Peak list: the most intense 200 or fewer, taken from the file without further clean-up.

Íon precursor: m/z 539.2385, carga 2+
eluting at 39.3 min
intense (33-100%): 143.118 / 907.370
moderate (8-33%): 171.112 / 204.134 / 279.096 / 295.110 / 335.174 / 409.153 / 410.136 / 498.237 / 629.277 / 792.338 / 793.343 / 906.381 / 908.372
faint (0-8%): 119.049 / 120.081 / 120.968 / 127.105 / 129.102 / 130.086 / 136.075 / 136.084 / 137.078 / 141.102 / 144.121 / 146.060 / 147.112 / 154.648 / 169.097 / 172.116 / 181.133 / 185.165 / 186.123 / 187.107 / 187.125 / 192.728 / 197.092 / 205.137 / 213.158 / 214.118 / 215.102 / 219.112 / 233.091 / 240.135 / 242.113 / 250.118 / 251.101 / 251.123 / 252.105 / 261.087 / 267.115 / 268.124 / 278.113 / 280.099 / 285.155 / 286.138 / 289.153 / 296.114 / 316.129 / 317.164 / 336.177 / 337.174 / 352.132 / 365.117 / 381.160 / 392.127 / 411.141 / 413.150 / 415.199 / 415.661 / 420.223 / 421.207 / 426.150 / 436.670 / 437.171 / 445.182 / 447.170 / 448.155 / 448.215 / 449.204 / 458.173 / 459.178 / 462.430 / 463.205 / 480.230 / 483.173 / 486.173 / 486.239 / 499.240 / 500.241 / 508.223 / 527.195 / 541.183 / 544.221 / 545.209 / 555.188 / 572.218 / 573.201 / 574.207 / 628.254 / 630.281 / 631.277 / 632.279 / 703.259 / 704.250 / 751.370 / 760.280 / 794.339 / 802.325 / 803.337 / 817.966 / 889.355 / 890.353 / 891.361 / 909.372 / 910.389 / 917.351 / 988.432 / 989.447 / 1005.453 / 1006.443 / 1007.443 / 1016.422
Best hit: AVN(deam)YMYMGK (secure, 99%)
Modifications: deamidation on N3 | Chemical formula: C48H72N10O14S2 | Theoretical neutral mass: 1076.4671 Da | Protein match: Prostaglandin reductase 3 (PTGR3, Q8N4Q0) | Residues: 352-360 | Organism: Homo sapiens | Neutral mass: 1076.462 Da | Residues the ladder does not order: none
Annotated peaks:
a2	143.12
y7	907.37
b2	171.11
y3	335.17
y4	498.24
y5	629.28
y6	792.34
y2	204.13
y7 iso1	908.37
int(N(deam)YM)	410.14
int(YM)	295.11
y6 iso1	793.34
int(N(deam)Y)	279.10
Y immonium	136.08
int(N(deam)YMY)	573.20
int(YM-28)	267.12
int(N(deam)Y-28)	251.10
b3	286.14
y5 iso1	630.28
a2 iso1	144.12
y4 iso1	499.24
int(YMY)	458.17
y7 iso2	909.37
y1-18	129.10
y2-18	186.12
y1	147.11
y3 iso1	336.18
int(N(deam)YM) iso1	411.14
b2 iso1	172.12
y4 iso2	500.24
int(N(deam)YMY) iso1	574.21
int(VN(deam))	215.10
int(YMG)	352.13
y2-17	187.11
y1-17	130.09
y8	1006.44
int(MYM)	426.15
int(YMY) iso1	459.18
y2 iso1	205.14
y3-18	317.16
int(YM) iso1	296.11
a4	421.21
int(MYMG)	483.17
y8 iso1	1007.44
int(N(deam)Y-28) iso1	252.11
b4	449.20
int(N(deam)Y) iso1	280.10
y2-18 iso1	187.13
Y immonium iso1	137.08

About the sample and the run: The sample material stems from Homo sapiens. Cleavage enzyme: trypsin. The spectra were recorded with HCD fragmentation.